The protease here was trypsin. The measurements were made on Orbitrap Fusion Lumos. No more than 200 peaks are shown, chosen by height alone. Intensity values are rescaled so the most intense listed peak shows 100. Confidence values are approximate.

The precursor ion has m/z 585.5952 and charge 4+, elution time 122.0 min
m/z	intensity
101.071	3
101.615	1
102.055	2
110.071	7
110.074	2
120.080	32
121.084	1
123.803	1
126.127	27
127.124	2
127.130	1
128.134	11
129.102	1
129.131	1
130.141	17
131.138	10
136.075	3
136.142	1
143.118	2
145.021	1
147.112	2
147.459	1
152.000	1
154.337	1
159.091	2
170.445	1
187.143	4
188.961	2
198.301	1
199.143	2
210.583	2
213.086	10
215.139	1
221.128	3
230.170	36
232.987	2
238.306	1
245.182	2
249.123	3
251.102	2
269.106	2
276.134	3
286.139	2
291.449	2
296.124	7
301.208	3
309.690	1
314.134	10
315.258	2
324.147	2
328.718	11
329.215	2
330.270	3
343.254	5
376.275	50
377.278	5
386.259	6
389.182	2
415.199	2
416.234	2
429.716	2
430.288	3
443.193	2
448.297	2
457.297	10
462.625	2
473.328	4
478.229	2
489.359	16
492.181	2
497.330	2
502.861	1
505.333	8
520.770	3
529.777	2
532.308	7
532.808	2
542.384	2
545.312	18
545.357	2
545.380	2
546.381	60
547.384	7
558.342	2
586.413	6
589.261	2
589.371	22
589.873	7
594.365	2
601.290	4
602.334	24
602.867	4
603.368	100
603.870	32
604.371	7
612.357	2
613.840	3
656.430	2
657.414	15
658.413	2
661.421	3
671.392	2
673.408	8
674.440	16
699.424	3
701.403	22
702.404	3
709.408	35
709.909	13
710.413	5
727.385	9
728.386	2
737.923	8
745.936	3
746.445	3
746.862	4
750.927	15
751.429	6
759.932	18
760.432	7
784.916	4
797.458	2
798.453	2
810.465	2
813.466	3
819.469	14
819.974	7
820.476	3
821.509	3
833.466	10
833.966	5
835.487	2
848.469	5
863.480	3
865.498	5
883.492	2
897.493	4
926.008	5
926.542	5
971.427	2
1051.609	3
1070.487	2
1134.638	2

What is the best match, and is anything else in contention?
[TMT6plex]-LSDGVFK[TMT6plex]PDTFQGLK[TMT6plex] 0.99

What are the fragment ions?
| m/z | ion |
|---|---|
| 603.368 | b7++ |
| 546.381 | y3 |
| 376.275 | y1 |
| 230.170 | whole tag |
| 709.408 | b9++ |
| 120.080 | immonium F |
| 603.870 | b7++ 13C |
| 126.127 | reporter |
| 602.334 | b4 |
| 701.403 | b5 |
| 545.312 | b3 |
| 759.932 | b10++ |
| 130.141 | reporter |
| 489.359 | y2 |
| 674.440 | y4 |
| 750.927 | b10-H2O++ |
| 657.414 | y4-NH3 |
| 709.909 | b9++ 13C |
| 128.134 | reporter |
| 833.466 | b11++ |
| 131.138 | reporter |
| 213.086 | int PD |
| 314.134 | int PDT |
| 505.333 | int FK[TMT6plex] |
| 673.408 | a5 |
| 547.384 | y3 13C |
| 760.432 | b10++ 13C |
| 296.124 | int PDT-H2O |
| 604.371 | b7++ 13C2 |
| 751.429 | b10-H2O++ 13C |
| 926.008 | b13++ |
| 848.469 | b6 |
| 710.413 | b9++ 13C2 |
| 377.278 | y1 13C |
| 343.254 | b1 |
| 833.966 | b11++ 13C |
| 897.493 | b12++ |
| 221.128 | int TF-CO |
| 661.421 | int GVFK[TMT6plex] |
| 746.445 | y9++ |
| 820.476 | a6 |
| 702.404 | b5 13C |
| 101.071 | immonium Q |
| 276.134 | int FQ |
| 821.509 | y5 |
| 430.288 | b2 |
| 249.123 | int TF |
| 656.430 | y4-H2O |
| 245.182 | y2++ |
| 594.365 | b7-H2O++ |
| 589.261 | int PDTFQ |
| 127.124 | reporter |
| 658.413 | y4-NH3 13C |
| 671.392 | int K[TMT6plex]PDT |
| 315.258 | a1 |
| 1134.638 | y8 |
| 129.131 | reporter |
| 121.084 | immonium F 13C |
| 127.130 | reporter |

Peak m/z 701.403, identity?
m/z 701.403, ion b5, the first 5 residues (LSDGV), charge 1+.